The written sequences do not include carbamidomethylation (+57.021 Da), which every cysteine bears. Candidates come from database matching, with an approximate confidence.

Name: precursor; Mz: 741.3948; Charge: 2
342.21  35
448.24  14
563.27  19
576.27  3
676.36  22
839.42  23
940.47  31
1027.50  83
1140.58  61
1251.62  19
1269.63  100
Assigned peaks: {"y4": 448.24, "y5": 563.27, "y6": 676.36, "y7": 839.42, "y8": 940.47, "y9": 1027.50, "y10": 1140.58, "y11": 1269.63, "y11-H2O": 1251.62}
Sequences that fit:
#1 VIELSTYIDSDVK: 0.99
Chemical formula: C66H108N14O24 | Calculated monoisotopic mass: 1480.7661 Da | Precursor mass error: +6.0 ppm | Bonds covered: 8 of 12 | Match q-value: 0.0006 | Residues whose order the peaks leave open: V1-I2, S10-K13

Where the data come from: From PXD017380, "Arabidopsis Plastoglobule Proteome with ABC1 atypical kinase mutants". Sample from Arabidopsis thaliana. Sample conditions: strain: Col-0; time: 2.5 weeks growth; medium: soil, 16 hour photoperiod. Protease for the digest: trypsin. For these measurements the instrument was Q Exactive.